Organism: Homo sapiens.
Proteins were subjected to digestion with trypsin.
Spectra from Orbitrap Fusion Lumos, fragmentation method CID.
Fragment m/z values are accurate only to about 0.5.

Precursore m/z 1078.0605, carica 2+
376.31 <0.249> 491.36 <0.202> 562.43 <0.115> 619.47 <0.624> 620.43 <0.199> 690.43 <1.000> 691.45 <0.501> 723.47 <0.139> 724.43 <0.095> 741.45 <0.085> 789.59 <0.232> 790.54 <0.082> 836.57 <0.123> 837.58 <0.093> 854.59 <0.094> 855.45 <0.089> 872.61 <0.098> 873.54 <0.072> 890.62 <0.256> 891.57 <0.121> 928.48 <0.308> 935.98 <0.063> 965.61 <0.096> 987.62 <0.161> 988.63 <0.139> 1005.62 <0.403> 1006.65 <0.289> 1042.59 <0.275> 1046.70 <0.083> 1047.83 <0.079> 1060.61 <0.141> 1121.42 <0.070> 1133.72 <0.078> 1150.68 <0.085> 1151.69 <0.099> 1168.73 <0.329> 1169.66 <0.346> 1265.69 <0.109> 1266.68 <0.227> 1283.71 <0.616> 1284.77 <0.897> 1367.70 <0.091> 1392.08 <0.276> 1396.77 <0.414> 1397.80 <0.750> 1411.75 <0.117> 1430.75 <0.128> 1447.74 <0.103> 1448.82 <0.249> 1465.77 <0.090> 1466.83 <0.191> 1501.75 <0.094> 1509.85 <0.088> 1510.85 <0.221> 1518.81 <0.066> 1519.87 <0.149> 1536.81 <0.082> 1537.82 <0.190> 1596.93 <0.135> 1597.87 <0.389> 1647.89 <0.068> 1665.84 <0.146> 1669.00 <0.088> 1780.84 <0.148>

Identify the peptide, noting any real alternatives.
WVTTASLLDYDTVAGADK[+229.1629]
Est. probability: 99%

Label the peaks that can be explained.
690.43 is y(5), 619.47 is y(4), 1283.71 is y(10), 691.45 is y(5) 13C, 1396.77 is y(11), 1005.62 is y(8), 1168.73 is y(9), 1006.65 is y(8) 13C, 890.62 is y(7), 376.31 is y(1), 789.59 is y(6), 1266.68 is y(10)-NH3, 491.36 is y(2), 620.43 is y(4) 13C, 987.62 is b(9), 1596.93 is y(13), 891.57 is y(7) 13C, 562.43 is y(3), 1265.69 is b(11), 1447.74 is b(13)-H2O, 1151.69 is y(9)-NH3, 872.61 is b(8), 854.59 is b(8)-H2O, 1465.77 is b(13), 1509.85 is y(12), 741.45 is b(7)-H2O, 1150.68 is b(10), 790.54 is y(6) 13C, 1536.81 is b(14), 1133.72 is b(10)-NH3, 1647.89 is b(16)-NH3, 1518.81 is b(14)-H2O, 935.98 is y(16) 2+

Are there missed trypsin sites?
It has none.

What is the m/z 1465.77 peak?
m/z 1465.77 corresponds to b(13), i.e. the first 13 residues (WVTTASLLDYDTV), charge 1+.